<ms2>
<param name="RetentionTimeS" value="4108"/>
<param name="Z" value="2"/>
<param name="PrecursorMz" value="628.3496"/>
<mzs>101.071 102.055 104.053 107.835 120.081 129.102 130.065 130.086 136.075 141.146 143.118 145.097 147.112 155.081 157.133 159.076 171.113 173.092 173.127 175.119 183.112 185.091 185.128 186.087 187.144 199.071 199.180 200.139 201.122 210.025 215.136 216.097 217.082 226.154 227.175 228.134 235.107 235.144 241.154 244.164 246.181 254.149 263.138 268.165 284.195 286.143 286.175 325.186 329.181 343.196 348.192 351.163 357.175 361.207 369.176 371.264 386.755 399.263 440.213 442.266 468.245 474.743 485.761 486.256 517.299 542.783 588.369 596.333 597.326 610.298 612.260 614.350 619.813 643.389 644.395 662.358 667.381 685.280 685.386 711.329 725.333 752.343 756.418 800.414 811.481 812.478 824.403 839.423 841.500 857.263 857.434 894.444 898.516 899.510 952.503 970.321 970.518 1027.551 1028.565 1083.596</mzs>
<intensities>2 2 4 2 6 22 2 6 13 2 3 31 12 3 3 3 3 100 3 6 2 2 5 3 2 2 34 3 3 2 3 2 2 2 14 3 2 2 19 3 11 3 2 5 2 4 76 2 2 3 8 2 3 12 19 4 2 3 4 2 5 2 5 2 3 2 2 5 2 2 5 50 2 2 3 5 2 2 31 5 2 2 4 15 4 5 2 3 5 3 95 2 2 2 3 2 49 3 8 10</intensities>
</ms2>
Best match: TALLGDAPGVDVK
Assignment confidence: confident, 99%
Other possibilities: none
Modified residues: none; Formula: C55H94N14O19; Monoisotopic mass: 1254.6820 Da; Explained intensity: 76%; Cleavages seen: 10 of 12; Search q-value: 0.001; Measured neutral mass: 1254.685 Da
Fragment ions:
y1-H2O	129.10
y1-NH3	130.09
internal LG-CO	143.12
a2	145.10
y1	147.11
b2-H2O	155.08
internal AL-CO	157.13
internal LG	171.11
b2	173.09
internal AL	185.13
internal LL-CO	199.18
internal LL	227.18
y2	246.18
internal PGV	254.15
b3-H2O	268.17
internal LLG	284.20
b3	286.18
internal APGV	325.19
y7²⁺	343.20
internal LGDA	357.18
y3	361.21
internal PGVD	369.18
a4	371.26
b4	399.26
y4-H2O	442.27
internal PGVDV	468.25
y10²⁺	485.76
y5	517.30
y6-H2O	596.33
y6-NH3	597.33
y6	614.35
y7-H2O	667.38
y7	685.39
y8	800.41
y9-H2O	839.42
y9	857.43
y10-H2O	952.50
y10	970.52
y11	1083.60

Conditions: The sample comes from Marchantia polymorpha. Sample details: run type: fraction series; material: thallus with rhizoids; pooled conditions: Tak-1, Tak-2, Mpfer-1, Mpmri-1; extract: strong cation exchange fractionation; fraction: SCX fraction 5. Proteins were subjected to digestion with trypsin. Spectra were acquired by HCD fragmentation; the instrument was Q Exactive Plus.